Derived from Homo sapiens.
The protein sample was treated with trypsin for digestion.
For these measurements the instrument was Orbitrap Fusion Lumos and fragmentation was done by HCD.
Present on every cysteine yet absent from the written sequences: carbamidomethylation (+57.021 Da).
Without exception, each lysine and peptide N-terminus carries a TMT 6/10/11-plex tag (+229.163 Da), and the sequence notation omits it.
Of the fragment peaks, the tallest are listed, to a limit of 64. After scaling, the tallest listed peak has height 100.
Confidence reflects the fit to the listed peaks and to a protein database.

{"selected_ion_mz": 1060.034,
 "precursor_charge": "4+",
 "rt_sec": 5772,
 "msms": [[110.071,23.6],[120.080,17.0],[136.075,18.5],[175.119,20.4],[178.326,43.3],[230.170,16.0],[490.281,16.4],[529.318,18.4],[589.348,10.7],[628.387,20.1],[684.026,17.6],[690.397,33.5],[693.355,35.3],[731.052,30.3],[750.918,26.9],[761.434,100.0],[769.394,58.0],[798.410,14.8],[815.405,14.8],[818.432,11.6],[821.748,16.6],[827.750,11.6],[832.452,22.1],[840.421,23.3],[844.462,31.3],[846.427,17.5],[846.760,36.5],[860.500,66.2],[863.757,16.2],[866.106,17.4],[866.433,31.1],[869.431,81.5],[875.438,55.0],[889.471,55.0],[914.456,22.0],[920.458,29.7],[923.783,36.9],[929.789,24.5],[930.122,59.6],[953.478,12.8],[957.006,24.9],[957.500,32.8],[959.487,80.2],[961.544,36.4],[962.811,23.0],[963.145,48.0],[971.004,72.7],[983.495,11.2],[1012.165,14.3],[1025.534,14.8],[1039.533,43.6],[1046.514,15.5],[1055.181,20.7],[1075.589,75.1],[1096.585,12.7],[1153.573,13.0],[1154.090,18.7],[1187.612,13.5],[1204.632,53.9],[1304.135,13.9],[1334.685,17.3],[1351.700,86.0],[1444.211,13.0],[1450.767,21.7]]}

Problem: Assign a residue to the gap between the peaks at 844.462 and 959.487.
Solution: Gap 115.025: aspartate (D), residue mass 115.027.

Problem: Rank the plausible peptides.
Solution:
1. GLEVTDDSPKYNYHLDSSGSYVFENTVATVMALR	99%

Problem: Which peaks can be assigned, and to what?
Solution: 175.119 (y1 +R), 490.281 (y4 +MAL), 589.348 (y5 +V), 690.397 (y6 +T), 761.434 (y7 +A), 860.500 (y8 +V), 961.544 (y9 +T), 1075.589 (y10 +N), 1204.632 (y11 +E), 1351.700 (y12 +F), 1450.767 (y13 +V), 529.318 (b3 +GLE), 628.387 (b4 +V), 844.462 (b6 +TD), 959.487 (b7 +D), 1046.514 (b8 +S), 750.918 (b10++ +PK), 832.452 (b11++ +Y), 889.471 (b12++ +N), 971.004 (b13++ +Y), 1039.533 (b14++ +H), 693.355 (b14+++), 731.052 (b15+++ +L), 769.394 (b16+++ +D), 798.410 (b17+++ +S), 846.427 (b19+++ +SG), 875.438 (b20+++ +S), 929.789 (b21+++ +Y), 962.811 (b22+++ +V), 1187.612 (y11-NH3), 1334.685 (y12-NH3), 914.456 (y17-NH3++), 1304.135 (b20-NH3++), 110.071 (H immonium), 120.080 (F immonium), 136.075 (Y immonium), 230.170 (whole tag), 846.760 (b19+++ 13C), 930.122 (b21+++ 13C), 963.145 (b22+++ 13C)

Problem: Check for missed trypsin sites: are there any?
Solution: The sequence shows 1: after K10.

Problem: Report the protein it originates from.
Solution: Alanine--tRNA ligase, cytoplasmic (AARS1, P49588), residues 477 to 510.

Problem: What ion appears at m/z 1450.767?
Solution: That peak, m/z 1450.767, is y13: the last 13 residues (VFENTVATVMALR), charge 1+.

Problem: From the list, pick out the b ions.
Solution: b3, b4, b6, b7, b8, b10, b11, b12, b13, b14, b15, b16, b17, b19, b20, b21 and b22.